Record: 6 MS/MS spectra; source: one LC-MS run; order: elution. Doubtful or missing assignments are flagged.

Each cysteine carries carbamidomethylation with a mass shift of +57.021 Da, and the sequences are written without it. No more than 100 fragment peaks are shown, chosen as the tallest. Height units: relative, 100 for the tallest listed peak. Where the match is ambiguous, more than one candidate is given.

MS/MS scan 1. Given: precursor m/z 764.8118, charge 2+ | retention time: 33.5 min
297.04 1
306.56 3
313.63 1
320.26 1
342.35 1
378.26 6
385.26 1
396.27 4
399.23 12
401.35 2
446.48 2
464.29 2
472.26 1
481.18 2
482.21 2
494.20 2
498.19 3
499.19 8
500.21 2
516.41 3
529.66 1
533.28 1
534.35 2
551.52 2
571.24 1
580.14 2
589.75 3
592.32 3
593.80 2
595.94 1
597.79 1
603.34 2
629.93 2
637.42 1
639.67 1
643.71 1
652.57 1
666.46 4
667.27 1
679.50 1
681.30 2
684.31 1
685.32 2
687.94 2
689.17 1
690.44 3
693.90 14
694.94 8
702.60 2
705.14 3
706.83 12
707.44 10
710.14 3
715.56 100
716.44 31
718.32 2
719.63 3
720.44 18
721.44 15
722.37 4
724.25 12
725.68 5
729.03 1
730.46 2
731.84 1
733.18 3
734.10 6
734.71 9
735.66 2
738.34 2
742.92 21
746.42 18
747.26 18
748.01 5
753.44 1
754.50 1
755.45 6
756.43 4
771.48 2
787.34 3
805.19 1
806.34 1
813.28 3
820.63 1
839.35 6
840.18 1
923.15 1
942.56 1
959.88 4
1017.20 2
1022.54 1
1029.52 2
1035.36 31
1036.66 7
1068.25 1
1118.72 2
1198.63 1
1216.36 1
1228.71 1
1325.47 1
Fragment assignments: y6 (724.25), y7 +D (839.35), y9 +PV (1035.36), b5 (494.20), b5-H3PO4 (396.27), b7-H3PO4 (592.32), b8-H3PO4 (707.44), b8-H2O (787.34), parent-H3PO4++ (715.56), y7 iso1 (840.18)
Suggested sequence: GPSAT(ph)PVDCSLCGK
Chance of being right: 0.70
Next best: GPS(ph)ATPVDCSLCGK (0.15); another sequence or form (0.15)
Same sequence; the site is what is uncertain.
Protein's organism: Mus musculus

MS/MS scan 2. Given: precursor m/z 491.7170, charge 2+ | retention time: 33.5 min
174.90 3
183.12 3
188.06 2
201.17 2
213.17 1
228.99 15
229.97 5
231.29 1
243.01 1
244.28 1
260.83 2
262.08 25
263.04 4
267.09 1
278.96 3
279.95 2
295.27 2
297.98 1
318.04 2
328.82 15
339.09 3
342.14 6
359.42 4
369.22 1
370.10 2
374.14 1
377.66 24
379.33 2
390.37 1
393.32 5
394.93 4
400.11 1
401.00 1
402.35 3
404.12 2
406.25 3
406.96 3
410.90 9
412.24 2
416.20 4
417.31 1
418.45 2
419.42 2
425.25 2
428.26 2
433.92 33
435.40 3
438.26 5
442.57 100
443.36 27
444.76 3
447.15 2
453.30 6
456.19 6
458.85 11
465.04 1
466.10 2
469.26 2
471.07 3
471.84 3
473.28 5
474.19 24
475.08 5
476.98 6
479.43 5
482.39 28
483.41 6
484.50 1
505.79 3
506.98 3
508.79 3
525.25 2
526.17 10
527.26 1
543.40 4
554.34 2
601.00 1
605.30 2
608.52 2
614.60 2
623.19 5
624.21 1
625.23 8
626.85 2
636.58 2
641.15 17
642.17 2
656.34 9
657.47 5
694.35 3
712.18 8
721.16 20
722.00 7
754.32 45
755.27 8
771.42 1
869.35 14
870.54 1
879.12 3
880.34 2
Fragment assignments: y2 +SR (262.08), y4 +PD (474.19), y5 +S(ph) (641.15), y6 +L (754.32), y6++ (377.66), y7 +D (869.35), b2 +ID (228.99), b3 +L (342.14), b6 +S(ph)PD (721.16), y4-H2O (456.19), y6-H3PO4 (656.34), y6-H3PO4++ (328.82), a2 (201.17), parent-H3PO4++ (442.57), y4 iso1 (475.08), y5 iso1 (642.17), y6-H3PO4 iso1 (657.47), b6 iso1 (722.00), y6 iso1 (755.27), y7 iso1 (870.54)
Suggested sequence: IDLS(ph)PDSR
Chance of being right: 0.95
Next best: none
Protein's organism: Mus musculus

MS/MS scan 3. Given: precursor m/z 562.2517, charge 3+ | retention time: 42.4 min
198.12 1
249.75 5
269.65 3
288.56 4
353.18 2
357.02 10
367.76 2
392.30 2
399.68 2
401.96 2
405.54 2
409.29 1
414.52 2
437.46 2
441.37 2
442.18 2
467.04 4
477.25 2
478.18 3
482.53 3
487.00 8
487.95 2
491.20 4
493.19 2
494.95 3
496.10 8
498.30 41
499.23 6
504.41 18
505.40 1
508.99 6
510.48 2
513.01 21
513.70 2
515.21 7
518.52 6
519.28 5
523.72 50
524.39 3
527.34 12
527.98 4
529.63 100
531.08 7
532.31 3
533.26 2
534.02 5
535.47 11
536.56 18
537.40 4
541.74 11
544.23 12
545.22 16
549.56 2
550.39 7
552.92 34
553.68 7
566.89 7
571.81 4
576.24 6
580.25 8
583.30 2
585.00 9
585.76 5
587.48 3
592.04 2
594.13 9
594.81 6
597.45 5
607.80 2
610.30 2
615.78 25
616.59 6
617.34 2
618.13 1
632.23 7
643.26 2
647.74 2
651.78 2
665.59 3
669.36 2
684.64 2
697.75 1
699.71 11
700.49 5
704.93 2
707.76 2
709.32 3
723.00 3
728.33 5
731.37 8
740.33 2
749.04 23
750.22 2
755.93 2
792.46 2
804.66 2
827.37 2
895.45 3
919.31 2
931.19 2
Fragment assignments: y4 (498.30), y5 +V (597.45), y11++ (615.78), y13++ +S(ph)V (749.04), y14++ +S (792.46), y5-NH3 (580.25), b4-H3PO4 (357.02), b10-H3PO4++ or y14-H3PO4+++ (496.10), b11++ or b12-H3PO4++ (594.13), b13++ or y13-H3PO4++ (699.71), parent-H3PO4+++ (529.63), y4 iso1 (499.23)
Suggested sequence: TSS(ph)VGGHSS(ph)QVPLLR
Chance of being right: 0.30
Next best: TSS(ph)VGGHS(ph)SQVPLLR (0.25); TS(ph)SVGGHSS(ph)QVPLLR (0.15); TS(ph)SVGGHS(ph)SQVPLLR (0.10); another sequence or form (0.20)
Same sequence; the site is what is uncertain.
Protein's organism: Mus musculus

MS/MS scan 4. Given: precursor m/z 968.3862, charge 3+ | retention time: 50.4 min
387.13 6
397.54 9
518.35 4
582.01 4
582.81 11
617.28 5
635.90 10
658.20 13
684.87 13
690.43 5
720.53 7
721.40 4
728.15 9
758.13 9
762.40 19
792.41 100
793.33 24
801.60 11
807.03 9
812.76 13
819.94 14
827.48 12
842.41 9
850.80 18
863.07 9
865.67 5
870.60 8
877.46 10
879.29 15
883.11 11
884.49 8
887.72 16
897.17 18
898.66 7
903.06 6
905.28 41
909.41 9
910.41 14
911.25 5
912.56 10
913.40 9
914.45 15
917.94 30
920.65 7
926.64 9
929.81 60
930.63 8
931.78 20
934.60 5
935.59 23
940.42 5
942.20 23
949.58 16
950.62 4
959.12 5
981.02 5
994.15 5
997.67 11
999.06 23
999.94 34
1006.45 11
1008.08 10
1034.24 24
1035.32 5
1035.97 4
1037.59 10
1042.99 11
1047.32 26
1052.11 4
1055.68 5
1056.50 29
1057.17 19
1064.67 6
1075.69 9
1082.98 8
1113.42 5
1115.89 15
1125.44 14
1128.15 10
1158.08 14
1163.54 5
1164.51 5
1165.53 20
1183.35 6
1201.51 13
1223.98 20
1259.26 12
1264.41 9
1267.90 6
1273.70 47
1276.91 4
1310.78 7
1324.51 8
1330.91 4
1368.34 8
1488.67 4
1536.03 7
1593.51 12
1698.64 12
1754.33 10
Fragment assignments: y4 (582.01), y6 +PL (792.41), y7 +L (905.28), y8 +E (1034.24), y9 +E (1163.54), y12++ +RGF (762.40), y14++ +TE (877.46), y15++ +E (942.20), y18++ +S(ph)SL (1125.44), y23+++ (949.58), b14 (1593.51), b15++ +F (870.60), b17++ +EE (999.94), b18++ +L (1056.50), b18-H2O++ (1047.32), b19-H3PO4++ (1055.68), y6 iso1 (793.33), y8 iso1 (1035.32)
Suggested sequence: GVS(ph)NDTS(ph)SLETERGFEELPLCSCR
Chance of being right: 0.25
Next best: GVSNDTS(ph)S(ph)LETERGFEELPLCSCR (0.20); GVS(ph)NDTSS(ph)LETERGFEELPLCSCR (0.20); GVSNDT(ph)S(ph)SLETERGFEELPLCSCR (0.15); another sequence or form (0.20)
Same sequence; the site is what is uncertain.

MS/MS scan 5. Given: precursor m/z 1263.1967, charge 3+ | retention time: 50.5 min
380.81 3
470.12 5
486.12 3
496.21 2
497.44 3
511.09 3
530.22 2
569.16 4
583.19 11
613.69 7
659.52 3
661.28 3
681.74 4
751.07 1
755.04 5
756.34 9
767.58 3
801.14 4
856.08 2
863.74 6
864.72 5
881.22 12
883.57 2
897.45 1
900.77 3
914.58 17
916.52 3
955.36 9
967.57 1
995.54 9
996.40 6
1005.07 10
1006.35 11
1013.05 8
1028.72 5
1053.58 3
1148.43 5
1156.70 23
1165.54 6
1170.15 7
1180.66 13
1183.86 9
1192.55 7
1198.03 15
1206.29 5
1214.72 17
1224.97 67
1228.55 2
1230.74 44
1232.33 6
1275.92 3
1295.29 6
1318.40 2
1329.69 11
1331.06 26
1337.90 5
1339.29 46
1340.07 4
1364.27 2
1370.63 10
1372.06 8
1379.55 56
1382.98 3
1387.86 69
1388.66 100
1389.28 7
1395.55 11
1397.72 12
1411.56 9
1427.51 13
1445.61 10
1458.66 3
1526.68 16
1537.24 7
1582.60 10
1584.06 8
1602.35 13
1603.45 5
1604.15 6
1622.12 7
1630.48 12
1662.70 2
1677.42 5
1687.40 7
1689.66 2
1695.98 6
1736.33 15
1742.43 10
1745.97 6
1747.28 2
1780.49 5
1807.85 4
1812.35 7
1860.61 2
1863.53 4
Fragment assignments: y4 (496.21), y5 +S (583.19), y13 (1411.56), y14 +D (1526.68), y16 +S(ph)S (1780.49), y17++ +E (955.36), y21++ (1156.70), y25++ (1387.86), y29++ (1602.35), y30++ +G (1630.48), y12-H3PO4++ (613.69), y26-H3PO4++ (1395.55), b23-H3PO4++ (1183.86), b10-H2O or b19-H2O++ (995.54), y25-H3PO4++ or y24++ (1339.29), parent-H3PO4+++ (1230.74)
Suggested sequence: EAVVEGDSILPPLRTEATES(ph)SDSDTGDAS(ph)DSSYAR
Chance of being right: 0.10
Next best: EAVVEGDSILPPLRTEATES(ph)SDSDT(ph)GDASDSSYAR (0.10); EAVVEGDSILPPLRTEATES(ph)SDS(ph)DTGDASDSSYAR (0.10); EAVVEGDSILPPLRTEATESS(ph)DSDTGDAS(ph)DSSYAR (0.10); another sequence or form (0.60)
Same sequence; the site is what is uncertain.

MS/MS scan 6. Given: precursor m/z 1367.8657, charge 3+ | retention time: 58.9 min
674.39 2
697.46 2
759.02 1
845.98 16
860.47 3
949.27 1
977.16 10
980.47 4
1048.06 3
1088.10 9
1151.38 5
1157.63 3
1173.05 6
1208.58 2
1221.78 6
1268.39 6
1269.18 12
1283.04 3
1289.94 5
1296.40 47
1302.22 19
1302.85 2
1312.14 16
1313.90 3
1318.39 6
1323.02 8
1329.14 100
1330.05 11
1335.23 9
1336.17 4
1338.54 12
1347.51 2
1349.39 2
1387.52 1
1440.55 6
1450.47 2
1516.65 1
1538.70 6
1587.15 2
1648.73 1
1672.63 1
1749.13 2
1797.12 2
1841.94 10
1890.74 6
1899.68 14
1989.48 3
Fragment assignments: y16++ (977.16), y22++ (1312.14), y25++ +GSL (1440.55), y30++ (1749.13), b34++ (1899.68), y19-H2O++ (1151.38), b7-H3PO4 (674.39), b24-H2O++ (1296.40), b34-H2O++ (1890.74), a13 (1338.54), y14++ or y21+++ (845.98), b33++ or y32-H2O++ (1841.94), parent-H3PO4+++ (1335.23)
Suggested sequence: (ac)-AEASFGS(ph)SS(ph)PVGSLSSEDHDFDPTAEMLVHDYDDER
Chance of being right: 0.35
Next best: (ac)-AEASFGSS(ph)S(ph)PVGSLSSEDHDFDPTAEMLVHDYDDER (0.20); (ac)-AEAS(ph)FGSSS(ph)PVGSLSSEDHDFDPTAEMLVHDYDDER (0.15); (ac)-AEASFGS(ph)S(ph)SPVGSLSSEDHDFDPTAEMLVHDYDDER (0.10); another sequence or form (0.20)
Same sequence; the site is what is uncertain.

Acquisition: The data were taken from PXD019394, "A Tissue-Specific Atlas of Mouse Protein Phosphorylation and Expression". This sample is of Mus musculus origin. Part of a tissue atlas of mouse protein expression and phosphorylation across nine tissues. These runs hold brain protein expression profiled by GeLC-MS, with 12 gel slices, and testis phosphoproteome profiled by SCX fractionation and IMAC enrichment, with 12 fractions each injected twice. Conditions of this sample: run type: fraction series; material: testis; extract: phosphopeptides, SCX-IMAC enrichment; fraction: 4. Protein digestion was performed with trypsin. Mass spectrometer: LTQ Orbitrap. Fragmentation method: CID. Expect fragment mass errors of up to 0.5 m/z.